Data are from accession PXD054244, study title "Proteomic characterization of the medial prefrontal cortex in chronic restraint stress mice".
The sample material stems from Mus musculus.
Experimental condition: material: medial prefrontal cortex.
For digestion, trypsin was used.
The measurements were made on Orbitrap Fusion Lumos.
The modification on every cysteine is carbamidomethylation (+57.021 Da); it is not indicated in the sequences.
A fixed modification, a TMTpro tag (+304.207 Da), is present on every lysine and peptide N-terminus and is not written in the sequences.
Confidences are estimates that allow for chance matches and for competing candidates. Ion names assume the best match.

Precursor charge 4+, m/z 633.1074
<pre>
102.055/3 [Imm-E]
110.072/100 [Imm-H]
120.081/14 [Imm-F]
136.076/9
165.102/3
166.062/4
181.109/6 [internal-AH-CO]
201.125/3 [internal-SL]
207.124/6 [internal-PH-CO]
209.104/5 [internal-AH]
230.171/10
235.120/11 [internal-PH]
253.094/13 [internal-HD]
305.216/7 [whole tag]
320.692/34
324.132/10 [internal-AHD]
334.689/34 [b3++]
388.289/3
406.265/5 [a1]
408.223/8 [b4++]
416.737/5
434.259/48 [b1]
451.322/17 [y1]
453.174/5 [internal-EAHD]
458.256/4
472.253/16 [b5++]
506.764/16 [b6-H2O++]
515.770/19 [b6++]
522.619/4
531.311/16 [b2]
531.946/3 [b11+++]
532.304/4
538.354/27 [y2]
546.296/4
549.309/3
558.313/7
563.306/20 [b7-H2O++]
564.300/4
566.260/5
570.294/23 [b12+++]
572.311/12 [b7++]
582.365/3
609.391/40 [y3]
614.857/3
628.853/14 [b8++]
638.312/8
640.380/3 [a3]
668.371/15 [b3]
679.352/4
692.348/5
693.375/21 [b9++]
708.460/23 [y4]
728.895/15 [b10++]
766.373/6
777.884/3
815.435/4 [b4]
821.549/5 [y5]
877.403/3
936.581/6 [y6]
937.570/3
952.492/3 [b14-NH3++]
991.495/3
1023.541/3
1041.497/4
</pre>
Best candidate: EPHFQSLLEAHDIVASK - 0.99
Modifications: only the fixed ones
Elemental formula: C102[13C]14H183N25[15N]4O33
Precursor error: +4.8 ppm
Protein: Protein PALS2 (Pals2, Q9JLB0)
Protein positions: 86-102
Taxon: Mus musculus
Measured neutral mass: 2528.400 Da
Residues the ladder does not order: none